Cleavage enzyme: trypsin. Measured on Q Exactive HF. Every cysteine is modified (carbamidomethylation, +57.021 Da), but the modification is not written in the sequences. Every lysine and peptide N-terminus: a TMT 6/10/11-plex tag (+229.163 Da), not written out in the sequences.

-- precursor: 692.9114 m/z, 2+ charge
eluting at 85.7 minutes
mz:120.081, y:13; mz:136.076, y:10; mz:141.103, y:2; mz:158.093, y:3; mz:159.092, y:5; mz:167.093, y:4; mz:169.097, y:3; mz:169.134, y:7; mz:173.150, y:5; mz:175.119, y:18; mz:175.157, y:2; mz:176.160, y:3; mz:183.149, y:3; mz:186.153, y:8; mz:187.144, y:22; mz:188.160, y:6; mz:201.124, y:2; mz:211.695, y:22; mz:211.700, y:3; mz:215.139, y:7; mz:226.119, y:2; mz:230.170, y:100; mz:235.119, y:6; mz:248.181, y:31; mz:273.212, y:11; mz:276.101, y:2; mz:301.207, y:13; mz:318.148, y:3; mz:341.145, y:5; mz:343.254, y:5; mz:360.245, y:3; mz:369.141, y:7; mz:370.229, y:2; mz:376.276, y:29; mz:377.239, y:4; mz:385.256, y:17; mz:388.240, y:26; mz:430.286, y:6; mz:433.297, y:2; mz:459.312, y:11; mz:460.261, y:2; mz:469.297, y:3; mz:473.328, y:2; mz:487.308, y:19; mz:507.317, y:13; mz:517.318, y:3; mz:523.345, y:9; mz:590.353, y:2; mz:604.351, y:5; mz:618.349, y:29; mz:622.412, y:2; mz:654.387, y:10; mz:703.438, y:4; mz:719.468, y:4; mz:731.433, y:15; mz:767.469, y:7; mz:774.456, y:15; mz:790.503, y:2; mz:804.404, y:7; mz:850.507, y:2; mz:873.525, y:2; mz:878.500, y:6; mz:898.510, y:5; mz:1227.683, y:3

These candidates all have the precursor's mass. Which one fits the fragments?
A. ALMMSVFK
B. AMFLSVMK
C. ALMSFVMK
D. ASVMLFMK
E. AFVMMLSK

The answer is D.

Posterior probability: 0.99
Matched peaks: 120.08 [F immonium], 230.17 [whole tag], 273.21 [a(1)], 301.21 [b(1)], 318.15 [internal-SVM], 360.25 [a(2)], 370.23 [b(2)-H2O], 376.28 [y(1)], 388.24 [b(2)], 459.31 [a(3)], 469.30 [b(3)-H2O], 487.31 [b(3)], 507.32 [y(2)], 590.35 [a(4)], 618.35 [b(4)], 654.39 [y(3)], 703.44 [a(5)], 731.43 [b(5)], 767.47 [y(4)], 850.51 [a(6)], 878.50 [b(6)], 898.51 [y(5)]